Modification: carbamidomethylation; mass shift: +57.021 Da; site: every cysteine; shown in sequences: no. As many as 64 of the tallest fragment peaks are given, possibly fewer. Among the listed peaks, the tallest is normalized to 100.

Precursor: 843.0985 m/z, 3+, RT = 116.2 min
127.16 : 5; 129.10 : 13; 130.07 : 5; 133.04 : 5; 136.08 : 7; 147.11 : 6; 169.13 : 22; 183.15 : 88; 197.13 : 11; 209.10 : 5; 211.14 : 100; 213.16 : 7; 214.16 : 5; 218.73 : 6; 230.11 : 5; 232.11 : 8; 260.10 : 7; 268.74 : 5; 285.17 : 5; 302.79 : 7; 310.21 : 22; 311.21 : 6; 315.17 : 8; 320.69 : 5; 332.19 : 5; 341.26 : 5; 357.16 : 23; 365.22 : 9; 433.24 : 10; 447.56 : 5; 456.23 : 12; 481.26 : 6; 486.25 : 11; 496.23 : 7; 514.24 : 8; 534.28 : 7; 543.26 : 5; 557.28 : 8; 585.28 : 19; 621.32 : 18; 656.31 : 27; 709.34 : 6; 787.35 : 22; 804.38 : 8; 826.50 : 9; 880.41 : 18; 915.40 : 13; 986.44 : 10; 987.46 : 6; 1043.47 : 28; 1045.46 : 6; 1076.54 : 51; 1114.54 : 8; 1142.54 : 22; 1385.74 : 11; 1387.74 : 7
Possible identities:
- TGAFHAAMQAGVPIVPVCVSTTQGK, 0.99
Calculated mass: 2526.2723 Da
Cleavages seen: 16 of 24
Protein: 1-acyl-sn-glycerol-3-phosphate acyltransferase (plsC, B4F2J1)
Observed mass: 2526.274 Da
Residues the ladder does not order: T1-A3, F4-H5, P13-V15, P16-V17, C18-V19, Q23-G24
Annotated peaks: 129.10 = y1-18 | 133.04 = imm(C(cam)) | 147.11 = y1 | 230.11 = b3 | 310.21 = internal VPI | 315.17 = y3-17 | 332.19 = y3 | 357.16 = internal PVC | 433.24 = y4 | 456.23 = internal VPVC | 486.25 = a5 | 496.23 = b5-18 | 514.24 = b5 | 534.28 = y5 | 543.26 = internal PVCVS | 557.28 = a6 | 585.28 = b6 | 621.32 = y6 | 656.31 = b7 | 787.35 = b8 | 880.41 = y8 | 915.40 = b9 | 986.44 = b10 | 1043.47 = b11 | 1076.54 = y10 | 1114.54 = a12 | 1142.54 = b12 | 1385.74 = y13

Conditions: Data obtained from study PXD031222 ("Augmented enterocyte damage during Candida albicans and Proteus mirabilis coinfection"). Species listed for the study: Candida albicans and Proteus mirabilis HI4320. Conditions of this sample: strain: HI4320; medium: KBM cell culture medium; treatment: none (unconditioned medium); time: 5 h. Enzyme used for proteolysis: trypsin. Acquired on Q Exactive HF.